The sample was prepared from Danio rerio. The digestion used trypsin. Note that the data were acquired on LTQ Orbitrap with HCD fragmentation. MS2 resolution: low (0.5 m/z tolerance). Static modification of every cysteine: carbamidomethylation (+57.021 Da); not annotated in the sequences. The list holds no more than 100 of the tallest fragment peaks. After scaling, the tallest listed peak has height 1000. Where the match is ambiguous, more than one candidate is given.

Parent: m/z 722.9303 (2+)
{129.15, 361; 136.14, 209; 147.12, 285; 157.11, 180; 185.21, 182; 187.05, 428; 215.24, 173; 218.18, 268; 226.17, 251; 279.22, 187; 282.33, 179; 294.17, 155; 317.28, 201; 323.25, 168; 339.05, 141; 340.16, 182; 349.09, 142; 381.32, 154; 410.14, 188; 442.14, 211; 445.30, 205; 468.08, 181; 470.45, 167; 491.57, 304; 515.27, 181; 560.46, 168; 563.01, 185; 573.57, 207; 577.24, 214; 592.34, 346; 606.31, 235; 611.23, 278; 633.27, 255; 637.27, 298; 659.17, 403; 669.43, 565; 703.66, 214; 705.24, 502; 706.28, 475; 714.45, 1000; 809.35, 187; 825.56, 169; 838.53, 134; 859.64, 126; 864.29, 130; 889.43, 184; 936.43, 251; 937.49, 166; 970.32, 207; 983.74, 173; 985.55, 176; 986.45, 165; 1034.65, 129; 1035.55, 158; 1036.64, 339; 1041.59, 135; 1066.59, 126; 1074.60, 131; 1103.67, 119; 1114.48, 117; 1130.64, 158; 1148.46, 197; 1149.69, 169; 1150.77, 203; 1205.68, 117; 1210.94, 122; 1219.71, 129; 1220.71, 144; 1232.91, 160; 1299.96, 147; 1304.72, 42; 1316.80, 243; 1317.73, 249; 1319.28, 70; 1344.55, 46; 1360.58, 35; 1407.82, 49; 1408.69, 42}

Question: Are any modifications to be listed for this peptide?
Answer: No modifications to list.

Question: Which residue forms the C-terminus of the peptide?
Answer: Lysine, i.e. K.

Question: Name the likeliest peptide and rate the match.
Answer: KPAIVLNTYQVAK
P(correct): 99%

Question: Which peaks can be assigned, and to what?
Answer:
| m/z | ion |
|---|---|
| 147.12 | y1 |
| 218.18 | y2 |
| 317.28 | y3 |
| 445.30 | y4 |
| 936.43 | y8 |
| 1035.55 | y9 |
| 1219.71 | y11 |
| 1316.80 | y12 |
| 659.17 | y12^2 |
| 226.17 | b2 |
| 410.14 | b4 |
| 129.15 | y1-H2O |
| 1130.64 | y10-H2O |
| 279.22 | b3-H2O |
| 136.14 | imm(Y) |
| 937.49 | y8 13C |
| 1317.73 | y12 13C |

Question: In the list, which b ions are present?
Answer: b2 and b4.